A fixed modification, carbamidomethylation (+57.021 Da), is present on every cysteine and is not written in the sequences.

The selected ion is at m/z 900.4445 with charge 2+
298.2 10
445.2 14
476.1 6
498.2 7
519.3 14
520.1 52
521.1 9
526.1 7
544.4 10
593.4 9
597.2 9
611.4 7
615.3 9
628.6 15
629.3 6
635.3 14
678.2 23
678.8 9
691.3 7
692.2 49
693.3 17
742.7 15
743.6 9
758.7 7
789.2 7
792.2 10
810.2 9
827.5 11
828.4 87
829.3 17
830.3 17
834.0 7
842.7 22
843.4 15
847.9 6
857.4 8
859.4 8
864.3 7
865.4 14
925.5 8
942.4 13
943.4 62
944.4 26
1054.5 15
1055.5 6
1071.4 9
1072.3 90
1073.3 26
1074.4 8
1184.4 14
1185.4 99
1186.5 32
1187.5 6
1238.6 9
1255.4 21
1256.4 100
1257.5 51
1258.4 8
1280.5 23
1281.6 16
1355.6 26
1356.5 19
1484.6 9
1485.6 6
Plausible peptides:
  DTVEVALEDK[Label:13C(6)15N(2)]GDSTFR[Label:13C(6)15N(4)] 0.99
Modifications: a heavy SILAC label on K10 and a heavy SILAC label on R16
Molecular formula: C63[13C]12H120N14[15N]6O30
Source protein: Filamin-C (FLNC, Q14315)
Protein positions: 422-437
Taxon: Homo sapiens
Order taken from the database: T2-V3, S13-R16
What each peak is: 520.1 -> y4, 521.1 -> y4 iso1, 526.1 -> b5-H2O, 593.4 -> y10(2+), 597.2 -> b6-H2O, 615.3 -> b6, 635.3 -> y5, 678.2 -> y12(2+), 692.2 -> y6, 693.3 -> y6 iso1, 742.7 -> y13(2+), 810.2 -> y7-H2O, 828.4 -> y7, 829.3 -> y7 iso1, 834.0 -> y15-H2O(2+), 842.7 -> y15(2+), 857.4 -> b8, 943.4 -> y8, 944.4 -> y8 iso1, 1072.3 -> y9, 1073.3 -> y9 iso1, 1185.4 -> y10, 1186.5 -> y10 iso1, 1238.6 -> y11-H2O, 1256.4 -> y11, 1257.5 -> y11 iso1, 1280.5 -> b12, 1281.6 -> b12 iso1, 1355.6 -> y12, 1356.5 -> y12 iso1, 1484.6 -> y13, 1485.6 -> y13 iso1

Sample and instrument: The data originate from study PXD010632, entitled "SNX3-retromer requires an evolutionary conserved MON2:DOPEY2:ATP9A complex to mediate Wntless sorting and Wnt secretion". Source organism: Homo sapiens. SILAC-labelled (light/medium/heavy) RPE-1 cells lysed in NP40 buffer; GFP nanotrap immunoisolation; pooled beads eluted in LDS buffer; SDS-PAGE separation; LC-MS/MS on LTQ Orbitrap Velos. Conditions of this sample: strain: RPE-1; material: cell lysate; extract: GFP nanotrap immunoprecipitation; silac channels: GFP (light), GFP-SNX3 (medium), GFP-SNX12 (heavy). Peptides were produced with trypsin as the protease. Acquisition: CID on LTQ Orbitrap Velos. Fragment m/z values are accurate only to about 0.5.